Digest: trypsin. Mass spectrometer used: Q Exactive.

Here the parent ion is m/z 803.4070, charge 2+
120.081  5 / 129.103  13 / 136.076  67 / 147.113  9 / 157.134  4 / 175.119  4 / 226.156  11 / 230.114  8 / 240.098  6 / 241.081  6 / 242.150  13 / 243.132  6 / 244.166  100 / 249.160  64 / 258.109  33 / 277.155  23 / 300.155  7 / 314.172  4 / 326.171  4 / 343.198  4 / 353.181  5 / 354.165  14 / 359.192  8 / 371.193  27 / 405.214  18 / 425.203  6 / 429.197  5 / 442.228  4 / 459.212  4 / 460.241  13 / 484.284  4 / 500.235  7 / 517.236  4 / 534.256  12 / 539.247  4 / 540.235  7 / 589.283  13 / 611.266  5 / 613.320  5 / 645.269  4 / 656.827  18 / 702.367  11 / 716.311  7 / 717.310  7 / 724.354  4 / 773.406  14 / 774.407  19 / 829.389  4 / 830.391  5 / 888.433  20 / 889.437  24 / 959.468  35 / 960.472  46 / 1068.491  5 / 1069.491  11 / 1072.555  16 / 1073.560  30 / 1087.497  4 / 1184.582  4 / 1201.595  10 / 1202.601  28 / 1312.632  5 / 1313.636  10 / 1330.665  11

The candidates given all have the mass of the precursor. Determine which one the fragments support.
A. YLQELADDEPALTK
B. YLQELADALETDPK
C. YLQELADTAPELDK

Answer: B
b and y ions with a match: 9 for A, 14 for B and 9 for C.

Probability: 99%
Assignments:
| m/z | ion |
|---|---|
| 147.113 | y1 +K |
| 244.166 | y2 +P |
| 359.192 | y3 +D |
| 460.241 | y4 +T |
| 589.283 | y5 +E |
| 702.367 | y6 +L |
| 773.406 | y7 +A |
| 888.433 | y8 +D |
| 959.468 | y9 +A |
| 1072.555 | y10 +L |
| 1201.595 | y11 +E |
| 277.155 | b2 +YL |
| 405.214 | b3 +Q |
| 534.256 | b4 +E |
| 129.103 | y1-H2O |
| 226.156 | y2-H2O |
| 442.228 | y4-H2O |
| 1312.632 | y12-NH3 |
| 249.160 | a2 |
| 230.114 | int. QE-CO |
| 240.098 | int. QE-H2O |
| 242.150 | int. LQ |
| 243.132 | int. EL |
| 258.109 | int. QE |
| 300.155 | int. LAD |
| 314.172 | int. ELA |
| 353.181 | int. LQE-H2O |
| 371.193 | int. LQE |
| 429.197 | int. ELAD |
| 459.212 | int. LETD |
| 136.076 | imm(Y) |